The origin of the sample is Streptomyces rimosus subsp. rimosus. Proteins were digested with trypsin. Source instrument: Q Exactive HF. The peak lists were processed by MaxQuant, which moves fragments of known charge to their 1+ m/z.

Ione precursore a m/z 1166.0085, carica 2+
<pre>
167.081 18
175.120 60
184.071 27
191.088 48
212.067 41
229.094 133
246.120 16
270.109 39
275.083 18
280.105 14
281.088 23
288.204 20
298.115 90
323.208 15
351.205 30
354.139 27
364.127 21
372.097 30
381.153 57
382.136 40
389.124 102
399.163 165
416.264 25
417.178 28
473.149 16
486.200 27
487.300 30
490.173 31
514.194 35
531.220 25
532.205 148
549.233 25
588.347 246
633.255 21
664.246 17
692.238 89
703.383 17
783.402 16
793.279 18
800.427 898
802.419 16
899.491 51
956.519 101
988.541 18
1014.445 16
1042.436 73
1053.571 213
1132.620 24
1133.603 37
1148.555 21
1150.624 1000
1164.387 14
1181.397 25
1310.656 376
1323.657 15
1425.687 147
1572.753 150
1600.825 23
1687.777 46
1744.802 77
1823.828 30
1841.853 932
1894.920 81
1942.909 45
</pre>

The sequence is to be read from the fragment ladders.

With a charge of 2+, the precursor at m/z 1166.0085 amounts to 2330.002 Da as a neutral molecule.

y ions: C-terminus first, starting mass water plus a proton (19.018):
y1 175.120: +156.102 = R
y2 288.204: +113.084 = L/I
y3 416.264: +128.060 = Q
y4 487.300: +71.036 = A
y5 588.347: +101.047 = T
y7 800.427: +212.080 = tentatively D + P, order unknown
y8 899.491: +99.064 = V
y9 956.519: +57.028 = G
y10 1053.571: +97.052 = P
y11 1150.624: +97.053 = P
y12 1310.656: +160.032 = C(+57.02)
y13 1425.687: +115.031 = D
y14 1572.753: +147.066 = F
y15 1687.777: +115.024 = D
y16 1744.802: +57.025 = G
y17 1841.853: +97.051 = P
y18 1942.909: +101.056 = T
Going from the last y ion to the whole peptide (MH+): 388.10 = an unread stretch

b ions read from the N-terminal end; the starting point is a proton (1.007):
b2 229.094: +228.087 = tentatively M + P, or N + N, order unknown
b3 389.124: +160.030 = C(+57.02)
b4 490.173: +101.049 = T
b? 1181.397: +691.224 = an unread stretch

These steps get as far as {228.087}C(+57.02)TPGDFDC(+57.02)PPGV{212.080}TAQLR, leaving the gaps open. L = Leu or Ile.

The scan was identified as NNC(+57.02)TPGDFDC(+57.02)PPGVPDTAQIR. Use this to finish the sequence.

The gap of 228.087 is NN, calculated 228.086.
The gap of 212.080 is PD, calculated 212.080.
Peptide mass: 2330.006 Da (calculated).

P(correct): 99%
Assignments: 1150.624 is y11, 1841.853 is y17, 800.427 is y7, 1310.656 is y12, 588.347 is y5, 1053.571 is y10, 1572.753 is y14, 532.205 is int PGDFD, 1425.687 is y13, 229.094 is b2, 389.124 is b3, 956.519 is y9, 692.238 is int PGDFDC(+57.02), 1744.802 is y16, 175.120 is y1, 899.491 is y8, 1687.777 is y15, 1942.909 is y18, 212.067 is b2-NH3, 270.109 is int PGD, 1133.603 is y11-NH3, 490.173 is b4, 372.097 is b3-NH3, 1823.828 is y17-H2O, 351.205 is int PPGV, 487.300 is y4, 417.178 is int PGDF, 1181.397 is b10, 416.264 is y3, 1132.620 is y11-H2O, 288.204 is y2, 275.083 is int NC(+57.02), 783.402 is y7-NH3, 473.149 is b4-NH3